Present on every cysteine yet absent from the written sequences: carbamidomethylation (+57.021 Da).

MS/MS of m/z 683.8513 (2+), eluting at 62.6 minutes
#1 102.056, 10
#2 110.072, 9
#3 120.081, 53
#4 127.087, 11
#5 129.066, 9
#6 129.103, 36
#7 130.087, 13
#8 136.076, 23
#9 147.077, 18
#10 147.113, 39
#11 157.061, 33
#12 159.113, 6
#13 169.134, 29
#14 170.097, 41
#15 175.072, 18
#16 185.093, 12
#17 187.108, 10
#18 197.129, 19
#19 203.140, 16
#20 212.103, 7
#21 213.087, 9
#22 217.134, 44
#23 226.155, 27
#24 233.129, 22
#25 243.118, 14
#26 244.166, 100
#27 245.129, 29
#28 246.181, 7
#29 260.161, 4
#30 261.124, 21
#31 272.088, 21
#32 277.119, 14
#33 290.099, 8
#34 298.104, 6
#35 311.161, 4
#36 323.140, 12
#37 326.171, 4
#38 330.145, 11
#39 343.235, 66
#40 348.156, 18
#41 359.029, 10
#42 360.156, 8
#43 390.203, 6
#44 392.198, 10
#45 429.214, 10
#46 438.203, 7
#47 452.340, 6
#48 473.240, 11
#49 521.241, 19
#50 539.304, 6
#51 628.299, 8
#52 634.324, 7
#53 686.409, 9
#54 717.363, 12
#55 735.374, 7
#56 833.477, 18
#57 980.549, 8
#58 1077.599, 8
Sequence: SSDPFFEITVPK
Reliability: high
Modifications: none | Calculated mass: 1365.6816 Da | Mass error: +4.7 ppm | Share of listed intensity explained: 69% | Organism: Equus caballus | Neutral mass: 1365.688 Da | Peptide ends: one end was not made by the enzyme | Stretches of unproven order: E7-T9
Fragment ions:
244.166 → y2+
343.235 → y3+
120.081 → imm F
217.134 → internal-PF-CO
147.113 → y1+
129.103 → y1-H2O+
157.061 → b2-H2O+
169.134 → internal-VP-CO
245.129 → internal-PF
226.155 → y2-H2O+
272.088 → b3-H2O+
521.241 → internal-PFFE
197.129 → internal-VP
833.477 → y7+
147.077 → a2+
175.072 → b2+
277.119 → internal-FE
130.087 → y1-NH3+
185.093 → internal-DP-CO
392.198 → internal-PFF
102.056 → imm E
686.409 → y6+
213.087 → internal-DP
290.099 → b3+
980.549 → y8+
1077.599 → y9+
360.156 → internal-DPF
634.324 → internal-PFFEI
735.374 → internal-PFFEIT
539.304 → y9++
390.203 → internal-FEI

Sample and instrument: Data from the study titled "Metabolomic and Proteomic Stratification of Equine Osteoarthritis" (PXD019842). Sample from Equus caballus. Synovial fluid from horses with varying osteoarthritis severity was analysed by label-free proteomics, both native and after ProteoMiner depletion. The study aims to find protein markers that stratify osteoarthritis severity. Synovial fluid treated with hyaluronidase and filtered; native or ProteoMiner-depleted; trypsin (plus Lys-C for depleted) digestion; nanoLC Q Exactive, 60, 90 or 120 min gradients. The sample: material: synovial fluid; extract: ProteoMiner depleted. Enzyme: trypsin. Instrument | Q Exactive.